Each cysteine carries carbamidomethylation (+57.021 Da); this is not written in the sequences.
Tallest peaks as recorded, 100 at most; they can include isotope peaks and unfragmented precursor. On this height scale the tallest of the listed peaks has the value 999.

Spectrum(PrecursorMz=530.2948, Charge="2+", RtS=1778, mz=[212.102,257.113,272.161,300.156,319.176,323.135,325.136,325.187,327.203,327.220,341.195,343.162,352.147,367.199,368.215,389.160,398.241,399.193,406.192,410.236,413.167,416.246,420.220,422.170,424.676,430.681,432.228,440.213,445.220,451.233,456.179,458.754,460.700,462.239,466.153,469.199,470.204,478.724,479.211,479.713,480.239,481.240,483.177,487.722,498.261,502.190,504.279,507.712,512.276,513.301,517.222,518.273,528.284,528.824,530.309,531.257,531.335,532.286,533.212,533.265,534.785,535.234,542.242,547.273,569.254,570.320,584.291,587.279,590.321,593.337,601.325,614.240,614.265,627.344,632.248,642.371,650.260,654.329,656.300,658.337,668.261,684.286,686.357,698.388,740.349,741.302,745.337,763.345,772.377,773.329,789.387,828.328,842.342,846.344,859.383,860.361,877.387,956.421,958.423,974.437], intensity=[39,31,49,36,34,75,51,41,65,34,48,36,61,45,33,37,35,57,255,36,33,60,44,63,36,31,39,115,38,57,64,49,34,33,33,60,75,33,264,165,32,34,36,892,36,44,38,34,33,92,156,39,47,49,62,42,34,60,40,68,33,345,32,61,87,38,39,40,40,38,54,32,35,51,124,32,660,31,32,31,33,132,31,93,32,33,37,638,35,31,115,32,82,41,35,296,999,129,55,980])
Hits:
  FTIAGGPPATK, probability 0.90
Elemental formula: C49H78N12O14
Monoisotopic mass: 1058.5760 Da
Mass error: -0.9 ppm
Bonds covered: 5 of 10
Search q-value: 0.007
Order not fixed by the main ion series: F1-I3, P8-K11
Peaks accounted for:
416.246,y4
513.301,y5
570.320,y6
627.344,y7
698.388,y8
398.241,y4-H2O

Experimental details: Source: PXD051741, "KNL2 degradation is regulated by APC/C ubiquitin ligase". The analysed material came from Arabidopsis thaliana. Sample conditions: extract: IgG bead affinity purification, in-gel tryptic digest. The enzyme used for digestion was trypsin. Acquisition was done on maXis.